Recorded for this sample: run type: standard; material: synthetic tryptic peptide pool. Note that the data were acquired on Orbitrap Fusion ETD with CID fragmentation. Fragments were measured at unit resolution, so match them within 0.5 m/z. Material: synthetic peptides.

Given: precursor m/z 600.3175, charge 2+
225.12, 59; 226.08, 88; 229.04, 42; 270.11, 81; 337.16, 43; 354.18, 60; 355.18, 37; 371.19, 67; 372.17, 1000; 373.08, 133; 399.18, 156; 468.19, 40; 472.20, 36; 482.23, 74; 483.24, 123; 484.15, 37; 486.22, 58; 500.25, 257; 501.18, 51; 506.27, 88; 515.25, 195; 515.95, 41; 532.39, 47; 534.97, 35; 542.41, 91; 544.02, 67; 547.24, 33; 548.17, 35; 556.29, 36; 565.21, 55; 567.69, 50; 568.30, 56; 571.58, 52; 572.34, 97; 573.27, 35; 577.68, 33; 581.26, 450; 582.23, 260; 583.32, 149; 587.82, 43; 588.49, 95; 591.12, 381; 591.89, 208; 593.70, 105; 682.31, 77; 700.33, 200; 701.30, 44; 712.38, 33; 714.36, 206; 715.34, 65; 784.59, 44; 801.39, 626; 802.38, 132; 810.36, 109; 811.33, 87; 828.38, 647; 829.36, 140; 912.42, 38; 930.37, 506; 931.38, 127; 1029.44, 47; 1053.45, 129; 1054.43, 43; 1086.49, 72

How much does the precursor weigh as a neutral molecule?
1198.620 Da, from (m/z − 1.00728) × 2.

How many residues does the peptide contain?
11 residues in total.

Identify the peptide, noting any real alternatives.
LGVESDVQPQK [99%]

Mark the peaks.
b3 270.11
y3-H2O 354.18
a4 371.19
y3 372.17
y3 M+1 373.08
b4 399.18
b5-H2O 468.19
y4-H2O 482.23
y4-NH3 483.24
y4-NH3 M+1 484.15
b5 486.22
y4 500.25
y4 M+1 501.18
y9-H2O 2+ 506.27
y9 2+ 515.25
precursor-H2O 2+ 591.12
b7-H2O 682.31
b7 700.33
b7 M+1 701.30
y6 714.36
y6 M+1 715.34
y7 801.39
y7 M+1 802.38
b8-H2O 810.36
b8 828.38
b8 M+1 829.36
y8-H2O 912.42
y8 930.37
y8 M+1 931.38
y9 1029.44
b10 1053.45
b10 M+1 1054.43
y10 1086.49

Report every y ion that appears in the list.
y3, y4, y6, y7, y8, y9 and y10.

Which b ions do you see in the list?
b3, b4, b5, b7, b8 and b10.

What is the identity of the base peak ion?
It is y3 at m/z 372.17: the last 3 residues (PQK), charge 1+.